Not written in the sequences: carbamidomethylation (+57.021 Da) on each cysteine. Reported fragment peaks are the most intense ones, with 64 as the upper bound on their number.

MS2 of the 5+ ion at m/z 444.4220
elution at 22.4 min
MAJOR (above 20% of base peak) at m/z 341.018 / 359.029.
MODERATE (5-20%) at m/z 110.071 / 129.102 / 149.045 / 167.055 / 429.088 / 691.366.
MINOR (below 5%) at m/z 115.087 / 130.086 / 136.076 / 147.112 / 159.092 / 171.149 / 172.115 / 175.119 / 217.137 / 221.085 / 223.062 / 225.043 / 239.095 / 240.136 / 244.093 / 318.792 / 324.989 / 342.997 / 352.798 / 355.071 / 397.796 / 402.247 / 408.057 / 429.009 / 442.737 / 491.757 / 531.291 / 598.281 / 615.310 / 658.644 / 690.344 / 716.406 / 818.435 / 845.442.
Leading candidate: KAAGVHDQENWHEGKENIR (confidence 90%)
Modifications: none
Monoisotopic mass: 2217.0675 Da
Intensity explained: 7%
Bond coverage: 6 of 18
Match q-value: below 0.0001
Source protein: Cytosol aminopeptidase (LAP3, G1SFP0)
Neutral mass: 2217.074 Da
Residues the ladder does not order: K1-W11, G14-K15, N17-I18
Ion assignments: imm H = 110.071, imm W = 159.092, y1 = 175.119, y3 = 402.247, y8^2 = 491.757, y4 = 531.291, y6 = 716.406, y7 = 845.442

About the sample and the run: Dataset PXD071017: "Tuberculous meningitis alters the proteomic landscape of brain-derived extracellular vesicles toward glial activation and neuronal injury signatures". The biological material was derived from Oryctolagus cuniculus. Sample conditions: material: brain-derived extracellular vesicles. Protein cleavage by trypsin. The measurements were made on Orbitrap Exploris 240.